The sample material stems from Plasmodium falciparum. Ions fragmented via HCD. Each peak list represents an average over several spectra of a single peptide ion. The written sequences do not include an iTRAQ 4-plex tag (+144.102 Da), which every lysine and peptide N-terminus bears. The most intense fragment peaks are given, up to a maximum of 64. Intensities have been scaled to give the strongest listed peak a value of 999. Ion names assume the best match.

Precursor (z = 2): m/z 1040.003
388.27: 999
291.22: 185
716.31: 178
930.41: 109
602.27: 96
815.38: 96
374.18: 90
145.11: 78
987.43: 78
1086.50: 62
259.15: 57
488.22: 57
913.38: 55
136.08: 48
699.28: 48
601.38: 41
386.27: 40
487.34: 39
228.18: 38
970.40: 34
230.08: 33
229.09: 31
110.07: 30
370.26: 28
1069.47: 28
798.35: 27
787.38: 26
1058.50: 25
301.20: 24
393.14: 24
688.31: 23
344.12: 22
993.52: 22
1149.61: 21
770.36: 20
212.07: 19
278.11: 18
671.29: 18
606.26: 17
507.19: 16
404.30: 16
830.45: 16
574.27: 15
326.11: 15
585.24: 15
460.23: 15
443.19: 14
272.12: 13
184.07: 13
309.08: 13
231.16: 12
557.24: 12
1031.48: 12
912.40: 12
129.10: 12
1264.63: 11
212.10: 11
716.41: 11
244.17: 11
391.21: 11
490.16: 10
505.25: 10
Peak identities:
  388.27 y2
  291.22 y1
  716.31 b5
  930.41 b7
  602.27 b4
  815.38 b6
  374.18 b2
  145.11 intact tag
  987.43 b8
  1086.50 b9
  259.15 b1
  488.22 b3
  913.38 b7-NH3
  136.08 imm(Y)
  699.28 b5-NH3
  601.38 y4
  487.34 y3
  970.40 b8-NH3
  230.08 int. DN
  229.09 int. NN
  370.26 y2-H2O
  1069.47 b9-NH3
  798.35 b6-NH3
  787.38 a6
  1058.50 a9
  393.14 int. YND
  688.31 a5
  344.12 int. DNN
  993.52 y7
  1149.61 y9
  278.11 int. YN
  507.19 int. YNDN
  830.45 y6
  574.27 a4
  585.24 b4-NH3
  460.23 a3
  443.19 int. NNVD
  272.12 int. VDG
  231.16 a1
  912.40 b7-H2O
  1264.63 y10
  716.41 y5
ID: NDNNNVDGVYNDNVPK (99%)
PTMs: only the fixed ones
Matched intensity: 89%
Backbone bonds with an ion: 15 of 15
Order not shown by the fragments: none